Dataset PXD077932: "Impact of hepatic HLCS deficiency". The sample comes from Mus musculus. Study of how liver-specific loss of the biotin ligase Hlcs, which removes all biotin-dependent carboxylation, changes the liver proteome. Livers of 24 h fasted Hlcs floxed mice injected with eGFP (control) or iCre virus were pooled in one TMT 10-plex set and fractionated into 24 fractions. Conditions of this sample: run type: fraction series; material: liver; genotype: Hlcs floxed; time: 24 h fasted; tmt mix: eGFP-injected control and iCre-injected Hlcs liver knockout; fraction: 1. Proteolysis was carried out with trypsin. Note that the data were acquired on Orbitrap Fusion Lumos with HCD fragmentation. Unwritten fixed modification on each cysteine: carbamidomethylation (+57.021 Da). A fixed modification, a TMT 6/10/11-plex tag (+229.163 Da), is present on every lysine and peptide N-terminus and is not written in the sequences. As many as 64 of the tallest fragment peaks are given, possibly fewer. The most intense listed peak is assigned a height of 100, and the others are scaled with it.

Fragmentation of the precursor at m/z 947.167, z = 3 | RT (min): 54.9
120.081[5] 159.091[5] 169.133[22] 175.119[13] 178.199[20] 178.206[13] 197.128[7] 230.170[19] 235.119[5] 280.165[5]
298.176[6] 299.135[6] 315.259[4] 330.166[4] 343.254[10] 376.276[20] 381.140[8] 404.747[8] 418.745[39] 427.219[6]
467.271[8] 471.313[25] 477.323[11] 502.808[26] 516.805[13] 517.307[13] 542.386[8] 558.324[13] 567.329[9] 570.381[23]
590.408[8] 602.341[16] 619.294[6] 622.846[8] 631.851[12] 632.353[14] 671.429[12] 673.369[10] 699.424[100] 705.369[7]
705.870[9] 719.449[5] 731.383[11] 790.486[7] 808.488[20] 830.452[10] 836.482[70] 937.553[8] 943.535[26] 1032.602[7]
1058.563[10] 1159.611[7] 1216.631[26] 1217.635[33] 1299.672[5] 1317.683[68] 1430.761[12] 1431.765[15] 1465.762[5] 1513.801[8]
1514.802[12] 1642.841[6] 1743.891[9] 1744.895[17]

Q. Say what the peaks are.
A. y(1) at 175.119; y(4) at 602.341; y(5) at 731.383; y(6) at 830.452; y(7) at 943.535; y(8) at 1058.563; y(9) at 1159.611; y(10) at 1216.631; y(11) at 1317.683; y(12) at 1430.761; b(1) at 343.254; b(2) at 471.313; b(3) at 570.381; b(4) at 699.424; b(5) at 836.482; b(5)++ at 418.745; b(6)++ at 467.271; b(7) at 1032.602; b(7)++ at 516.805; b(8)++ at 567.329; b(9)++ at 631.851; b(10)++ at 705.369; y(11)-H2O at 1299.672; y(13)-CH4SO at 1513.801; y(14)-CH4SO at 1642.841; y(15)-CH4SO at 1743.891; b(8)-H2O++ at 558.324; b(9)-H2O++ at 622.846; a(1) at 315.259; a(3) at 542.386; a(4) at 671.429; a(5) at 808.488; internal PV-CO at 169.133; internal PV at 197.128; internal HP at 235.119; internal PVT-H2O at 280.165; internal PVT at 298.176; internal VTE at 330.166; internal PVTE at 427.219; Imm-W at 159.091; intact tag at 230.170; b(7)++ iso1 at 517.307; b(9)++ iso1 at 632.353; b(10)++ iso1 at 705.870; y(10) iso1 at 1217.635; y(12) iso1 at 1431.765; y(13)-CH4SO iso1 at 1514.802; y(15)-CH4SO iso1 at 1744.895

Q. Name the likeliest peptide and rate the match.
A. LQVEHPVTEM[Oxidation]ITGTDLVEWQLR [firm]